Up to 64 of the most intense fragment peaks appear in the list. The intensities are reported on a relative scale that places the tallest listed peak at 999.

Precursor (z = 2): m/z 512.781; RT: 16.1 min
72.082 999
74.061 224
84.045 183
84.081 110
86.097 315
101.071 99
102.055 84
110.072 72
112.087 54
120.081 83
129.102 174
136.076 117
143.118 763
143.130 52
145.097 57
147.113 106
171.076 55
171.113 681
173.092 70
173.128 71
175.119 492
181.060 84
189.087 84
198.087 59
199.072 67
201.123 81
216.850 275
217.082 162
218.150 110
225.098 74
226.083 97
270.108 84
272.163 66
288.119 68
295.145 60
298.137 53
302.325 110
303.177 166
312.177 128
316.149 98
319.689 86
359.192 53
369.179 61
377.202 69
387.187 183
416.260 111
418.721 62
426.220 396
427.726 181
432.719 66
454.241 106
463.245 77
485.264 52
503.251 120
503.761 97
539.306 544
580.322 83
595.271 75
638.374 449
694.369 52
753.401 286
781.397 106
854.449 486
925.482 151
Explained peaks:
175.119: y1 +R
312.177: y2 +H
426.220: y3 +N
539.306: y4 +I
638.374: y5 +V
319.689: y5++
753.401: y6 +D
377.202: y6++
854.449: y7 +T
427.726: y7++
925.482: y8 +A
463.245: y8++
171.113: b2 +VA
272.163: b3 +T
387.187: b4 +D
418.721: y7-H2O++
454.241: y8-H2O++
369.179: b4-H2O
143.118: a2
359.192: a4
145.097: internal AT-CO
173.092: internal AT
189.087: internal TD-CO
199.072: internal TD-H2O
217.082: internal TD
270.108: internal ATD-H2O
288.119: internal ATD
298.137: internal TDV-H2O
316.149: internal TDV
72.082: immonium V
74.061: immonium T
86.097: immonium L/I
110.072: immonium H
112.087: immonium R-NH3
Proposed sequence: VATDVINHR (0.99)
Mods: none
Formula: C43H73N15O14
Monoisotopic mass: 1023.5461 Da
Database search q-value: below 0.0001
Order taken from the database: none

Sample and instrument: Sample origin: Giardia duodenalis assemblage B. Recorded for this sample: strain: WBC6; material: trophozoites; genotype: wild type (untransfected); medium: modified TYI-S-33. Enzyme used for proteolysis: trypsin. Note that the data were acquired on Q Exactive HF with HCD fragmentation.